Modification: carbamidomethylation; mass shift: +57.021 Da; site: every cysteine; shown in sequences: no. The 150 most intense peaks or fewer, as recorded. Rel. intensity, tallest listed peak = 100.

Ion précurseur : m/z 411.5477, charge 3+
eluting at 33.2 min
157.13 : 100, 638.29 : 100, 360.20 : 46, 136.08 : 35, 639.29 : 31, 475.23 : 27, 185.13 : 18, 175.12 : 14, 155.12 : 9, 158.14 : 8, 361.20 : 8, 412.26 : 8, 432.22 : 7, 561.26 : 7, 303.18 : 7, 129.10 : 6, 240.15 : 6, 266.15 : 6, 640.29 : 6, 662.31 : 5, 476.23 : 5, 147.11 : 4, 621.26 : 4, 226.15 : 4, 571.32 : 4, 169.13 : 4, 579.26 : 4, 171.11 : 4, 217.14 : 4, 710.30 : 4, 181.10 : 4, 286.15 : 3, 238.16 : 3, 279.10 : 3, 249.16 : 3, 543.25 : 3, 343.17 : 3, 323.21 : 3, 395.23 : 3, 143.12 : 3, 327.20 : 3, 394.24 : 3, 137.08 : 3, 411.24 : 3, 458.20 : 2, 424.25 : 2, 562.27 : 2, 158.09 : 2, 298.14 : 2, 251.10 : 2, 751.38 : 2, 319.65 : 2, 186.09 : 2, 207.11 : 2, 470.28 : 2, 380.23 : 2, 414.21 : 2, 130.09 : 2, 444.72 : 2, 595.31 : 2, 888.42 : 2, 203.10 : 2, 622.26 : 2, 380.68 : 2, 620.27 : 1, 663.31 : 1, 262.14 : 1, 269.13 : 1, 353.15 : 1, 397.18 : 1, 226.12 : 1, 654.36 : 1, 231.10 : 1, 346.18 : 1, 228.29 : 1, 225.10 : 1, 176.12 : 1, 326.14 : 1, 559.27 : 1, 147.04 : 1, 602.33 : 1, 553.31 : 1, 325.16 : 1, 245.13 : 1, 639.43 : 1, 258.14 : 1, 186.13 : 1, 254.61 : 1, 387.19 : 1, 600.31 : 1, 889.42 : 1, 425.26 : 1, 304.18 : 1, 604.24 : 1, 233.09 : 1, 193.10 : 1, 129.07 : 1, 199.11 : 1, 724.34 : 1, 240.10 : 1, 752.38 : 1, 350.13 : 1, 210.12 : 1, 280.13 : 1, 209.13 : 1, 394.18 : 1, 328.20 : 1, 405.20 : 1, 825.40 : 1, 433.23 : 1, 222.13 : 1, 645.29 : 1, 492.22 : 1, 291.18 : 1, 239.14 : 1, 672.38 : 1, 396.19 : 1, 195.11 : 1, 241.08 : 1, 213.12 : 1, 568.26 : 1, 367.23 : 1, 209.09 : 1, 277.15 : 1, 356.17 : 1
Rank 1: KPTPFTEEQR, fairly high
Modifications: none | Formula: C54H85N15O18 | Monoisotopic mass: 1231.6197 Da | Explained intensity: 12% | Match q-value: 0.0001 | Organism: Bombyx mori | Stretches of unproven order: K1-P2
Ions assigned: y1 = 175.12, y3 = 432.22, y4 = 561.26, y2 = 303.18, y5 = 662.31, b2 = 226.15, b5 = 571.32, y2-NH3 = 286.15, y4-H2O = 543.25, b3 = 327.20, b4 = 424.25, y4 isotope = 562.27, y1-NH3 = 158.09, y3-H2O = 414.21, y7-H2O = 888.42, y5 isotope = 663.31, b6-H2O = 654.36, y1 isotope = 176.12, b5-H2O = 553.31, y7-H2O isotope = 889.42, b4 isotope = 425.26, y2 isotope = 304.18, b2-NH3 = 209.13, b3 isotope = 328.20, y3 isotope = 433.23, b6 = 672.38, y6-H2O 2+ = 396.19
Likely co-fragmented peptide: AIYDGQR/2 at m/z 411.71, with b2 = 185.13, y3 = 360.20, y4 = 475.23, y5 = 638.29, y6 = 751.38

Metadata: Taxonomy: Bombyx mori. Conditions of this sample: material: whole animal; time: egg, freshly laid (white); stage: egg. Digest: trypsin. Run on Orbitrap Exploris 480, fragmented with HCD.